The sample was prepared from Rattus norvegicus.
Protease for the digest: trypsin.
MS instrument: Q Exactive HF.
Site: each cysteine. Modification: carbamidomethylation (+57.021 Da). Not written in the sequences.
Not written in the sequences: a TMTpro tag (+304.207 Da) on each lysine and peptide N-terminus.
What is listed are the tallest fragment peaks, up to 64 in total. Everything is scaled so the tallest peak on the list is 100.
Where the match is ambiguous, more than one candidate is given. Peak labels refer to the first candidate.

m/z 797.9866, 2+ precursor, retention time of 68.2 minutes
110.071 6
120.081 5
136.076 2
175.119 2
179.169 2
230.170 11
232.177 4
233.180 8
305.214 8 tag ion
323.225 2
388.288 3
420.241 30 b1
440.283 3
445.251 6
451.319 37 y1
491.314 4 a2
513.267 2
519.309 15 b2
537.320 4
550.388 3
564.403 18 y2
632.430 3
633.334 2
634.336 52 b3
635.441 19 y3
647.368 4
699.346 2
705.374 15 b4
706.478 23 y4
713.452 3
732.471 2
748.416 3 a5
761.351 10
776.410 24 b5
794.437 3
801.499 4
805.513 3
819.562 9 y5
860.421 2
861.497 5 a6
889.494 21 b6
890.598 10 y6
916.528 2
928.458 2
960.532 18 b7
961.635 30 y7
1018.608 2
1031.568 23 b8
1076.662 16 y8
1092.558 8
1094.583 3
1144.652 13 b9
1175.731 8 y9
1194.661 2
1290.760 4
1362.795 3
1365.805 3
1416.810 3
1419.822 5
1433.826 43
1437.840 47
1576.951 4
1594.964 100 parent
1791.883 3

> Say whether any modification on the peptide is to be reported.
Yes, deamidation on N3.

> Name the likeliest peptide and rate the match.
DVN[+0.9840]AAIAAIK
Reliability: high
Alternative assignments: n/a

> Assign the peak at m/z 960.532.
m/z 960.532 is identified as b7, representing the first 7 residues (DVNAAIA), charge 1+.